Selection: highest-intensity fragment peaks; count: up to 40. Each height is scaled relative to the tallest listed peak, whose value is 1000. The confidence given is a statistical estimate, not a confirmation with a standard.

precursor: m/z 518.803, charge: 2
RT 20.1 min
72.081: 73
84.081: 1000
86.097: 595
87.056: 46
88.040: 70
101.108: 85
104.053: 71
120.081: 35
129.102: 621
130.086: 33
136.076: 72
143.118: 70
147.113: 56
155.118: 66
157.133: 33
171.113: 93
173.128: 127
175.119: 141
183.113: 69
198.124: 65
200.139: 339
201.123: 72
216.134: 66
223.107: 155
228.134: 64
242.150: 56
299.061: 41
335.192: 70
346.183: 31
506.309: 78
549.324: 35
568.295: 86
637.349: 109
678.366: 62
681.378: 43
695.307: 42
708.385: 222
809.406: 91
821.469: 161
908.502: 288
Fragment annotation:
mz,ion
84.08,K-17 immonium
86.10,L/I immonium
101.11,a(1)
104.05,M immonium
120.08,F immonium
175.12,y(1)
198.12,b(2)-18
216.13,b(2)
346.18,y(6)-17^2
506.31,y(4)
637.35,y(5)
708.39,y(6)
821.47,y(7)
908.50,y(8)
Top candidate: KSIAMAFLR
Probability correct: 0.99
Formula: C47H81N13O11S | Matched intensity: 53% | Protein match: Aminomethyltransferase (gcvT, B5Y9D5) | Position in protein: 318-326 | Measured neutral mass: 1035.591 Da | Order not shown by the fragments: A6-L8

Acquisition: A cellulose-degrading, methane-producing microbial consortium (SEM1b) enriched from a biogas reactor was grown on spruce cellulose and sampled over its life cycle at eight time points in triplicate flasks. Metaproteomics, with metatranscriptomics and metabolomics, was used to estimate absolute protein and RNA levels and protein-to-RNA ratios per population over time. Cells separated from substrate by centrifugation, bead-beating lysis, SDS-PAGE with each lane cut into 16 slices, in-gel trypsin digestion, C18 desalting; nanoLC-MS/MS on Q Exactive, 90 min gradient, data-dependent top-10, label-free quantification. The sample: organism: SEM1b microbial consortium (Ruminiclostridium thermocellum, Coprothermobacter proteolyticus, Methanothermobacter thermautotrophicus and others); material: cells from culture; medium: spruce cellulose medium; time: 13 h. For digestion, trypsin was used. The mass spectrometer used was Q Exactive, with HCD as the fragmentation method.